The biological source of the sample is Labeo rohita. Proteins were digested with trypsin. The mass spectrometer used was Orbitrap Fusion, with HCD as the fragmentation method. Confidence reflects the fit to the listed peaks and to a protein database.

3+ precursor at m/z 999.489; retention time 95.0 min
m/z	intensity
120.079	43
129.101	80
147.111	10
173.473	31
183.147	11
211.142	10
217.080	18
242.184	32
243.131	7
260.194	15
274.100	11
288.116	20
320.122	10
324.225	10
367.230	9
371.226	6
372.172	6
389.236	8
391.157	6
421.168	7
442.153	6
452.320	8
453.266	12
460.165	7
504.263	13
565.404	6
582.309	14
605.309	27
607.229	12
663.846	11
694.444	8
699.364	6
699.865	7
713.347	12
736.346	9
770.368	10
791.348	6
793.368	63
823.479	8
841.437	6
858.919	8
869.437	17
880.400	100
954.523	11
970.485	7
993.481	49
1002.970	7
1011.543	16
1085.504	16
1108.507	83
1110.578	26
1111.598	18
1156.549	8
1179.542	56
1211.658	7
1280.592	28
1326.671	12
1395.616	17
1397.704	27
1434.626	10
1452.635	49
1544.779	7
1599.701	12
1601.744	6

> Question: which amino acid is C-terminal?
Lysine, K.

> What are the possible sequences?
LKPILEEMGVTDAFGDTADLSGMTDELK
Estimated confidence: 99%

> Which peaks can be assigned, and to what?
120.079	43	Imm-F
129.101	80	y1-H2O
147.111	10	y1
173.473	31	n/a
183.147	11	PI-CO internal
211.142	10	PI internal
217.080	18	TD internal
242.184	32	b2
243.131	7	LE internal
260.194	15	y2
274.100	11	GDT internal
288.116	20	TDA internal
320.122	10	FGD internal
324.225	10	PIL internal
367.230	9	n/a
371.226	6	y3-H2O
372.172	6	LEE internal
389.236	8	y3
391.157	6	DAFG internal
421.168	7	FGDT internal
442.153	6	n/a
452.320	8	b4
453.266	12	PILE internal
460.165	7	n/a
504.263	13	y4
565.404	6	b5
582.309	14	PILEE internal
605.309	27	y5
607.229	12	n/a
663.846	11	b12^2
694.444	8	b6
699.364	6	b13^2
699.865	7	b13^2 M+1
713.347	12	PILEEM internal
736.346	9	y6
770.368	10	n/a
791.348	6	y15-H2O^2
793.368	63	y7
823.479	8	b7
841.437	6	n/a
858.919	8	b16^2
869.437	17	n/a
880.400	100	y8
954.523	11	b8
970.485	7	n/a
993.481	49	y9
1002.970	7	n/a
1011.543	16	b9
1085.504	16	n/a
1108.507	83	y10
1110.578	26	n/a
1111.598	18	n/a
1156.549	8	n/a
1179.542	56	y11
1211.658	7	b11
1280.592	28	y12
1326.671	12	n/a
1395.616	17	y13
1397.704	27	n/a
1434.626	10	y14-H2O
1452.635	49	y14
1544.779	7	b14
1599.701	12	y15
1601.744	6	n/a

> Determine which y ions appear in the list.
y1, y2, y3, y4, y5, y6, y7, y8, y9, y10, y11, y12, y13, y14 and y15.

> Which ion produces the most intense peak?
At m/z 880.400: y8, corresponding to the last 8 residues (SGMTDELK), charge 1+.

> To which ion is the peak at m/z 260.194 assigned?
You are looking at y2 at m/z 260.194, which corresponds to the last 2 residues (LK), charge 1+.